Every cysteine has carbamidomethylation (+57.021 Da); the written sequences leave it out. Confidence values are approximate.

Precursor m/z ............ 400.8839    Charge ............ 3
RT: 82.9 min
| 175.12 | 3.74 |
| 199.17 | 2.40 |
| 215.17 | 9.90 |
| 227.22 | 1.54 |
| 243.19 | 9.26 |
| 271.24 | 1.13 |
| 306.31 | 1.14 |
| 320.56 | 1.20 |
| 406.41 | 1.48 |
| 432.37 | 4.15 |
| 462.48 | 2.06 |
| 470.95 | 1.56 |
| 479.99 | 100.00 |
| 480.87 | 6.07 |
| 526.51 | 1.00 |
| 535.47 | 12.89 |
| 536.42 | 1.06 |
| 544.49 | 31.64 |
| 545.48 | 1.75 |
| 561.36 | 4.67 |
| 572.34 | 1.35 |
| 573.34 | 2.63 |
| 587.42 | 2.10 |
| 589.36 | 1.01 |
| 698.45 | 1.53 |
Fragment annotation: 175.12 y1 +R; 432.37 y4 +GLS; 561.36 y5 +E; 698.45 y6 +H; 479.99 y8^2+ +FL; 544.49 y9^2+ +E; 243.19 b2 +LE; 535.47 y9-18^2+; 215.17 a2
Proposed sequence: LEFLHEGLSR
Probability: 99%
Theoretical neutral mass: 1199.6299 Da
Explained intensity: 86%
Cleavages seen: 6 of 9
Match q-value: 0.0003
Protein: Phosphoribosylformylglycinamidine synthase subunit PurL (purL, Q6MIZ0)
Residues: 609-618
Protein's organism: Bdellovibrio bacteriovorus
Measured neutral mass: 1199.630 Da
Order not shown by the fragments: F3-L4, G7-S9

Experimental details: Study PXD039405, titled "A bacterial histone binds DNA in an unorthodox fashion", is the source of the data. Sample details: organism: Bdellovibrio bacteriovorus; material: cells; extract: sucrose gradient top fraction (soluble cytosolic proteins); method: LTQ Orbitrap Velos, CID, 120 min stepped gradient. Enzymatic digestion was performed using trypsin. Fragmentation type: CID. Fragments were measured at unit resolution, so match them within 0.5 m/z.